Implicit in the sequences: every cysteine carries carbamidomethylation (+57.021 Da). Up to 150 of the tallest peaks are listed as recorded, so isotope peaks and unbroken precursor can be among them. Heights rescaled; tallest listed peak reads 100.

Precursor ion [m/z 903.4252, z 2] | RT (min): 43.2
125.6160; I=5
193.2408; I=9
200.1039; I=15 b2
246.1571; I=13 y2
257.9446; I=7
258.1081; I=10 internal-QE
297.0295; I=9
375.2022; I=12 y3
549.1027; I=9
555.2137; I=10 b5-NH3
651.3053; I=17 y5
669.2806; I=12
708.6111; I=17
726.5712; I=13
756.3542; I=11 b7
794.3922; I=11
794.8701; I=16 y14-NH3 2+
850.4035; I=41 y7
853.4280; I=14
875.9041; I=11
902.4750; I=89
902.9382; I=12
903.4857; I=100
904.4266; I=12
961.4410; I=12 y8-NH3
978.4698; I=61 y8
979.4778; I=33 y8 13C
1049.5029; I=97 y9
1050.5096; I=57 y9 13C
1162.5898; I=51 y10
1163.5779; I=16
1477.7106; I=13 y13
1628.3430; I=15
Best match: AQQEDALAQQAFEEAR via the M+1 peak
Posterior probability: 0.90
Mods: none
Cleavages seen: 9 of 15
Source protein: Core-binding factor subunit beta (CBFB, Q13951)
Location: 132-147
Neutral mass: 1804.836 Da (M+1 peak)
Residues whose order the peaks leave open: A1-Q2, E4-A6, Q10-A11, F12-E13, A15-R16

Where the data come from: Sample: Homo sapiens. Proteolysis was carried out with trypsin. How were the ions fragmented? By HCD.